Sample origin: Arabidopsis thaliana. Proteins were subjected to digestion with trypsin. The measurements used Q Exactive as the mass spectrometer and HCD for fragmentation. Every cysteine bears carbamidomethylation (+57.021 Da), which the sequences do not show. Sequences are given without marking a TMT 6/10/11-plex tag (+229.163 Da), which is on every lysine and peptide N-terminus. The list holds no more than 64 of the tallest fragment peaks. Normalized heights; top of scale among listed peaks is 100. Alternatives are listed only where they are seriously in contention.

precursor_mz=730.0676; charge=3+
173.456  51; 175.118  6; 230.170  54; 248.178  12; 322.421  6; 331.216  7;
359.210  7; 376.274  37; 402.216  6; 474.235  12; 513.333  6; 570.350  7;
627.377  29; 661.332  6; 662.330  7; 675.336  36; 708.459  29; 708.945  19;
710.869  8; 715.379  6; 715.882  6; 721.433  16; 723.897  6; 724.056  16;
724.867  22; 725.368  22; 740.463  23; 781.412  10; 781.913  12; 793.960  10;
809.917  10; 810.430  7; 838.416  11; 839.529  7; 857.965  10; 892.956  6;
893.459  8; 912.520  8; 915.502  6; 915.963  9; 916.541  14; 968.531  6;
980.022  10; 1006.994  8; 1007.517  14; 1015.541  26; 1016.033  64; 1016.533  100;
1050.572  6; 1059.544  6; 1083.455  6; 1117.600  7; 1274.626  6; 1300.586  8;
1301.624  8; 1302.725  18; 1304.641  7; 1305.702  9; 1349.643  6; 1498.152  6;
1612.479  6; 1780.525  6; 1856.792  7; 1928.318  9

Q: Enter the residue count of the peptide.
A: Residue count: 13.

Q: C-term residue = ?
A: Lysine, written K.

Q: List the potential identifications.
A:
  EDEMKEEVIGGHK - 99%

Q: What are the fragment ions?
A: 230.170 cleaved tag, 331.216 a1+, 359.210 b1+, 376.274 y1+, 474.235 b2+, 513.333 y2+, 570.350 y3+, 627.377 y4+, 675.336 b7++, 724.056 precursor-H2O+++, 724.867 b8++, 725.368 b8++ M+1, 740.463 y5+, 781.412 b9++, 781.913 b9++ M+1, 809.917 b10++, 839.529 y6+, 857.965 y11++, 915.502 y12++, 1349.643 b7+

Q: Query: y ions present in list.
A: y1, y2, y3, y4, y5, y6, y11 and y12.